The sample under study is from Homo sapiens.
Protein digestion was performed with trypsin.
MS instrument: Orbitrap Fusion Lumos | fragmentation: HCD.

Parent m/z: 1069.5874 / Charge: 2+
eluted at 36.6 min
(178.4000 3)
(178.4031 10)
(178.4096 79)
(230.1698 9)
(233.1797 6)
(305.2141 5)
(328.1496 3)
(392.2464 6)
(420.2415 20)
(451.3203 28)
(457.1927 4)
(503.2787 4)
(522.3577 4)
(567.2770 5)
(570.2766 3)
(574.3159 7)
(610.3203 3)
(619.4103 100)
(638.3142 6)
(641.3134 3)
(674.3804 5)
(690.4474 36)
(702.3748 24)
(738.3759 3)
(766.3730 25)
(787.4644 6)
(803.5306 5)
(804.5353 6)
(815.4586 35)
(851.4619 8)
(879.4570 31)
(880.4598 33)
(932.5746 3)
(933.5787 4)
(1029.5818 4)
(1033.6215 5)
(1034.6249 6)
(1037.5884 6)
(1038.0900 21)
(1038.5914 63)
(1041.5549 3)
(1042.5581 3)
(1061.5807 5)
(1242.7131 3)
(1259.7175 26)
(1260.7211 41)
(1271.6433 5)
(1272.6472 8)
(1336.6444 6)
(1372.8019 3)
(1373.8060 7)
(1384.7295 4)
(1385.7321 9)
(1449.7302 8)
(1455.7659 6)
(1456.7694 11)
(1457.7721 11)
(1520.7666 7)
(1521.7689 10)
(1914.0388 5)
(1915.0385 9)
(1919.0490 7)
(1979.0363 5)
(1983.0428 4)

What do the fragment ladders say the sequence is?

The precursor sits at m/z 1069.5874 with charge 2+, so the neutral mass is 2137.160 Da.

y series, C-terminal end first, starting from the mass of water plus a proton (19.018):
y1 451.3203: +432.3025 = K(+304.21)
y2 522.3577: +71.0374 = A
y3 619.4103: +97.0526 = P
y4 690.4474: +71.0371 = A
y5 803.5306: +113.0832 = L/I
y6 932.5746: +129.0440 = E
y7 1033.6215: +101.0469 = T
y9 1259.7175: +226.0960 = a mass that would fit E + P
y10 1372.8019: +113.0844 = L/I
Remaining mass between the last y ion and MH+: 765.37 = a gap, not read here

b series, N-terminal end first, starting from the mass of a proton (1.007):
b1 420.2415: +419.2342 = D with the terminal +304.21
b2 567.2770: +147.0355 = M(+15.99)
b3 638.3142: +71.0372 = A
b4 766.3730: +128.0588 = Q
b5 879.4570: +113.0840 = L/I

The steps fix [TMTpro]-DM[Oxidation]AQL(226.0960 Da)TELAPAK[TMTpro], where a mass stands for residues that they leave open. Leu and Ile weigh the same, so both are written L.

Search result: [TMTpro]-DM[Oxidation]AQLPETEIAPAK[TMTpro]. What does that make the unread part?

Gap 226.0960 -> PE (226.095)
Whole peptide: calculated 2137.159 Da, measured 2137.160.

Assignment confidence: almost certain, 99%
Fragment matches: 305.2141 cleaved tag; 328.1496 int(PET); 392.2464 a1; 420.2415 b1; 451.3203 y1; 457.1927 int(PETE); 503.2787 b2-CH4SO; 522.3577 y2; 567.2770 b2; 570.2766 int(PETEI); 574.3159 b3-CH4SO; 610.3203 a3; 619.4103 y3; 638.3142 b3; 641.3134 int(PETEIA); 690.4474 y4; 702.3748 b4-CH4SO; 738.3759 a4; 766.3730 b4; 803.5306 y5; 815.4586 b5-CH4SO; 851.4619 y13-NH3^2; 879.4570 b5; 880.4598 b5 M+1; 932.5746 y6; 1033.6215 y7; 1034.6249 y7 M+1; 1037.5884 parent-CH4SO^2; 1041.5549 b7-CH4SO; 1259.7175 y9; 1260.7211 y9 M+1; 1271.6433 b9-CH4SO; 1372.8019 y10; 1384.7295 b10-CH4SO; 1455.7659 b11-CH4SO